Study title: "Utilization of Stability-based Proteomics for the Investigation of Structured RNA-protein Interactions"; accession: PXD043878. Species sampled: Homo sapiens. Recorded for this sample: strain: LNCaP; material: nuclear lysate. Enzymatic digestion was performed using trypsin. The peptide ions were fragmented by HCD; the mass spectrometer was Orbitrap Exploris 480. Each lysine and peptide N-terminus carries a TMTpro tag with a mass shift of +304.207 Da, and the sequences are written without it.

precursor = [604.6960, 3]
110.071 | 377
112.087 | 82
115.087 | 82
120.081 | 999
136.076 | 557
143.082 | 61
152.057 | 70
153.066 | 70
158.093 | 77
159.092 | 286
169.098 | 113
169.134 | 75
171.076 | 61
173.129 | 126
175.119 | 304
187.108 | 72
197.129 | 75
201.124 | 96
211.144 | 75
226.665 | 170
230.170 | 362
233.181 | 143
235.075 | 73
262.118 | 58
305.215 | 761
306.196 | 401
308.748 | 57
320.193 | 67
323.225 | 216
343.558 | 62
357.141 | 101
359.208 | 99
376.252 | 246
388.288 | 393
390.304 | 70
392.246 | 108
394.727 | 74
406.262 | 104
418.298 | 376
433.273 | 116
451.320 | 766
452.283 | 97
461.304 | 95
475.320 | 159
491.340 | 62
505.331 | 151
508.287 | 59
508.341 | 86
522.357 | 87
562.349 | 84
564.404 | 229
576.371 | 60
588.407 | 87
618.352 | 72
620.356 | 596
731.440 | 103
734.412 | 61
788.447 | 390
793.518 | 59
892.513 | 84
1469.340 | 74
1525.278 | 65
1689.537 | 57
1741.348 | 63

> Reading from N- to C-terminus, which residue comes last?
K (lysine).

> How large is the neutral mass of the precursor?
From (m/z − 1.00728) × 3 we get 1811.066 Da.

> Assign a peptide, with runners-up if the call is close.
SIDPALSM(+15.99)LIK - 99%

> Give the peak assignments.
305.215 (tag ion); 392.246 (b1); 451.320 (y1); 505.331 (b2); 564.404 (y2); 620.356 (b3); 788.447 (b5)

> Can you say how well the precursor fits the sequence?
Calculation gives m/z 604.6981, hence an error of -3.4 ppm.

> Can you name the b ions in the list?
b1, b2, b3 and b5.

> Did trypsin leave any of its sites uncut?
Zero.

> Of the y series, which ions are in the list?
y1 and y2.